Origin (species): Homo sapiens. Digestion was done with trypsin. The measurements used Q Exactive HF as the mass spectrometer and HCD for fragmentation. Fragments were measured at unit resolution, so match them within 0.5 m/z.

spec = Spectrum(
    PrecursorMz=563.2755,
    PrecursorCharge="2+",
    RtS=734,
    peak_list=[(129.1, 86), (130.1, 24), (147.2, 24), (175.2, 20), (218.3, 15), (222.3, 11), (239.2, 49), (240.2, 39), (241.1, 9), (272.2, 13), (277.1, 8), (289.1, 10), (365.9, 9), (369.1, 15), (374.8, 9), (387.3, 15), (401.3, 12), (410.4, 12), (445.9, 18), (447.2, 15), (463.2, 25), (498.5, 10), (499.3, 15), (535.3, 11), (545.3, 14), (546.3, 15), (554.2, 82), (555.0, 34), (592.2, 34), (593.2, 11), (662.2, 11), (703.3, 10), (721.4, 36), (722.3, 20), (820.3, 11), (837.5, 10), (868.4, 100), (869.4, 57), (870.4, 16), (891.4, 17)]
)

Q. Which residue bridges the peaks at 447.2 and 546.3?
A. The difference is 99.1, which corresponds to valine (V), residue mass 99.1.

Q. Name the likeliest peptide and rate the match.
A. QC[Carbamidomethyl]GPHVSAAAK - 99%

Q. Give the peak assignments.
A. y1-H2O at 129.1, y1 at 147.2, y2 at 218.3, b2-NH3 or y3-NH3 at 272.2, b2 or y3 at 289.1, y5 at 447.2, y10^2 at 499.3, y6 at 546.3, parent-H2O^2 at 554.2, b6-NH3 at 662.2, b8-NH3 or y9-NH3 at 820.3, y9 or b8 at 837.5, b9-NH3 at 891.4

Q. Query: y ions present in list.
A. y1, y2, y5, y6 and y10.

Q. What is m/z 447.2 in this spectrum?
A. The peak at m/z 447.2 comes from y5, that is, the last 5 residues (SAAAK), charge 1+.

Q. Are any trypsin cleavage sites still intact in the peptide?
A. Zero.

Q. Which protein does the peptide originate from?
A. mRNA (2'-O-methyladenosine-N(6)-)-methyltransferase (PCIF1, Q9H4Z3), residues 344 to 354.